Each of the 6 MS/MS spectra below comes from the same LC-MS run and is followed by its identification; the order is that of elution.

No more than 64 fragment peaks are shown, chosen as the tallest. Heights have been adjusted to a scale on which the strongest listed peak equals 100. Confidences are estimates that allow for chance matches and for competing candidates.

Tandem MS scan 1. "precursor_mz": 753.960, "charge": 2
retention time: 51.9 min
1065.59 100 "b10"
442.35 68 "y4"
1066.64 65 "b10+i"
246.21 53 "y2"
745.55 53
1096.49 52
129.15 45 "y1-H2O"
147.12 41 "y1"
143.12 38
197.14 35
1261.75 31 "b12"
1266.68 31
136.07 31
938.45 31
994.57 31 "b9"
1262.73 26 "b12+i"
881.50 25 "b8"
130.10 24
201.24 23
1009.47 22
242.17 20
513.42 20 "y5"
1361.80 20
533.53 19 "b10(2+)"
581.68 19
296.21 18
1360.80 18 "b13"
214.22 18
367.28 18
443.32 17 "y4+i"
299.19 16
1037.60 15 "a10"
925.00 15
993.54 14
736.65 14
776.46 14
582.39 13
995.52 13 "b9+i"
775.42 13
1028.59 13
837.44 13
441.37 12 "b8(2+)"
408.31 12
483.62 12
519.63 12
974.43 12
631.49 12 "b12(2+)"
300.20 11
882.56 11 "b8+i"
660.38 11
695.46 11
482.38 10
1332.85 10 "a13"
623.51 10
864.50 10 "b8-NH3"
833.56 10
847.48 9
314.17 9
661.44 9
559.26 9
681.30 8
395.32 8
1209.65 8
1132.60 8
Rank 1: GQNALRQILAPVVK
Reliability: 0.99
Bond coverage: 5 of 13

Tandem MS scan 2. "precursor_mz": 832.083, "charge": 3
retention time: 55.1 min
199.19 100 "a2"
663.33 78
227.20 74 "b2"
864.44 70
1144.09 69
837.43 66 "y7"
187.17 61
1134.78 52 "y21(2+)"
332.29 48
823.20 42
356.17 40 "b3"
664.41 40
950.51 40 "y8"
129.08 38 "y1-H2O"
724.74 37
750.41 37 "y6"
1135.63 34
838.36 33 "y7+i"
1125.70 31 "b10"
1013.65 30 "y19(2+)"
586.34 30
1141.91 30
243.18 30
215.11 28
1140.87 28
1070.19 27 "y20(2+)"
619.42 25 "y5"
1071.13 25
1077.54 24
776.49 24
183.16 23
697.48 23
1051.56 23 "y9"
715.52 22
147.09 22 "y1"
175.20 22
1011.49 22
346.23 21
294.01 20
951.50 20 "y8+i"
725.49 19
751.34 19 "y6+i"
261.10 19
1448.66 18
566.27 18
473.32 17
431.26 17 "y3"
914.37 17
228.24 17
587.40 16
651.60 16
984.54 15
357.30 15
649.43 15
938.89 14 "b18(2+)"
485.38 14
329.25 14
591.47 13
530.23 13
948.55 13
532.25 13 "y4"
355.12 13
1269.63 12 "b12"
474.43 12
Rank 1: LLELCNKPVDGSSSTLSMSTHFK
Reliability: 0.90

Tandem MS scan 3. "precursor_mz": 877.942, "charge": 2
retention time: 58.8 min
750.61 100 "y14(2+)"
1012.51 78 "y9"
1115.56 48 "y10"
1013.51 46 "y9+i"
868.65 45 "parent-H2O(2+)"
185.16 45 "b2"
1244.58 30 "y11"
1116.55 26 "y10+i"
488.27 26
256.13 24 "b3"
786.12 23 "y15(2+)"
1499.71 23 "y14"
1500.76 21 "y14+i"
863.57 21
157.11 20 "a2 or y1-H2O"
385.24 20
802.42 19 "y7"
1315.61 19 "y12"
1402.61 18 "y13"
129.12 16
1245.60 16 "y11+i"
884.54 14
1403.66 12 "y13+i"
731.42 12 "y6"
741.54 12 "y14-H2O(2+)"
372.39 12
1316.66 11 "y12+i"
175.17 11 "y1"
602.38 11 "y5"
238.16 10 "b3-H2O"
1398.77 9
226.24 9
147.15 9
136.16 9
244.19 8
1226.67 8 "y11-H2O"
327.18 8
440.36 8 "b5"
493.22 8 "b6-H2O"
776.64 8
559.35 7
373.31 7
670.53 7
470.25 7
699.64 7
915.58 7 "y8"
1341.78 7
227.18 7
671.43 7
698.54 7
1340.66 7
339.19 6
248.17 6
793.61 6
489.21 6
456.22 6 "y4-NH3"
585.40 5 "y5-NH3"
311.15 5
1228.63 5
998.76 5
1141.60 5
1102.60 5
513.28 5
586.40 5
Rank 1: ALAPSAECPIAEENLAR
Reliability: 0.90

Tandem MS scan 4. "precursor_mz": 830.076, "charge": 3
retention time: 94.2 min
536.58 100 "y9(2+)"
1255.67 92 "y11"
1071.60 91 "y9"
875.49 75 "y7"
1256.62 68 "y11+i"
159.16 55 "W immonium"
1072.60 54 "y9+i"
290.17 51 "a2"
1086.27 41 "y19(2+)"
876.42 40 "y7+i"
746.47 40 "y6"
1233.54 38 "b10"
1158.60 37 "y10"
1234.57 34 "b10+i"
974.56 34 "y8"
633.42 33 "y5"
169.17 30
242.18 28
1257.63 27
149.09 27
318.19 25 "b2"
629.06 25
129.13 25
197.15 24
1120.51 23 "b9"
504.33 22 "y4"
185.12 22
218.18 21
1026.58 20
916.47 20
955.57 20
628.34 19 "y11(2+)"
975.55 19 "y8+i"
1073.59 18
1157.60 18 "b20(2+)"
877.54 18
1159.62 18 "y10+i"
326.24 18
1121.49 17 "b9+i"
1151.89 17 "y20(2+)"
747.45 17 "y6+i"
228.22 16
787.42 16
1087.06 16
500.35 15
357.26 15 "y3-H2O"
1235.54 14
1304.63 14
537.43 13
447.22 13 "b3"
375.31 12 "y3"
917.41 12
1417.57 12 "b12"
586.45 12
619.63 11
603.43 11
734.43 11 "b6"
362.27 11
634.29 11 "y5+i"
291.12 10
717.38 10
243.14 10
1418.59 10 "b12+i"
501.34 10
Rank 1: WMEACLKEELPSPVELEESLR
Reliability: 0.90

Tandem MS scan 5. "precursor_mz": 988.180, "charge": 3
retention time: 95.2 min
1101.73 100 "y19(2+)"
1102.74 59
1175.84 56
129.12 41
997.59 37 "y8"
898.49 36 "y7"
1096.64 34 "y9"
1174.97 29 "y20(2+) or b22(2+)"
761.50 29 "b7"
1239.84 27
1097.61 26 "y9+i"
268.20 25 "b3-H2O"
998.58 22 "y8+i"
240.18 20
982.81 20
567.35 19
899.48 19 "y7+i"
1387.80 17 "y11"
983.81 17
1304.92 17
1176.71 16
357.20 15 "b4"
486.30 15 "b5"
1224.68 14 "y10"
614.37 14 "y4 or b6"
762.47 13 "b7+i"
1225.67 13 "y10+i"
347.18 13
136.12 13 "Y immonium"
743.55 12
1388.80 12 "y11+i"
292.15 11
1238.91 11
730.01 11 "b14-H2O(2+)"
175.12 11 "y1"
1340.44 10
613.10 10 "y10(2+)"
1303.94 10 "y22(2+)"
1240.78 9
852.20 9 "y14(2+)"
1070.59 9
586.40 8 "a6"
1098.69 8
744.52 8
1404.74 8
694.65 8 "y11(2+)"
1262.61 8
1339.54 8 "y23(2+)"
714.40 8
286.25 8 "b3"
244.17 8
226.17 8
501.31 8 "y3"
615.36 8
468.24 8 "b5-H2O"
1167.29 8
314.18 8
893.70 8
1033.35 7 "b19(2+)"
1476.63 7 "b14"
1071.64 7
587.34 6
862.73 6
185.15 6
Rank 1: ATLAEKFPDATDSEVYKVVGNLLYYR
Reliability: 0.99
Bond coverage: 13 of 25

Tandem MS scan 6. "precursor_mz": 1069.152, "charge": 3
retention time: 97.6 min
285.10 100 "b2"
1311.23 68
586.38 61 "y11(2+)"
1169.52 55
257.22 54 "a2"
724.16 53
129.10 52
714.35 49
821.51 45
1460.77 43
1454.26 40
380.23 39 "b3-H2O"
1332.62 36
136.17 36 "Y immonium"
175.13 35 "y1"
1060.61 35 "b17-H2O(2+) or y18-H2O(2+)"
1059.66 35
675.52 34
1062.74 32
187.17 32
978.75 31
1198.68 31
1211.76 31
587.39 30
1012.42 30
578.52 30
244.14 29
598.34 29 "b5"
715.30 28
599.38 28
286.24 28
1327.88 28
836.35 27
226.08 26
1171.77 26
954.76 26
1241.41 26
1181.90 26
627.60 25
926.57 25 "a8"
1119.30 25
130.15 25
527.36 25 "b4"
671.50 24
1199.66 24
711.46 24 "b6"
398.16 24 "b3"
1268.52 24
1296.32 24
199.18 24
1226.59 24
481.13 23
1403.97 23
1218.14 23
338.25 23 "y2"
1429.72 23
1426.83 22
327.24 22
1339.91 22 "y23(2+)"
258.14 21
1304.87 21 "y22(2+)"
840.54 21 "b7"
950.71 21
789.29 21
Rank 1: HFLEAIENNKYGWFWVCPGGGDICMYR
Reliability: 0.90

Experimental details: Species: Homo sapiens. Conditions of this sample: strain: HEK; material: cell lysate; extract: GFP-Trap immunoprecipitation, on-bead trypsin/LysC digest; time: 2 days after transfection. Proteins were subjected to digestion with trypsin. The peptide ions were fragmented by HCD; the mass spectrometer was Orbitrap Fusion. MS2 resolution: low (0.5 m/z tolerance).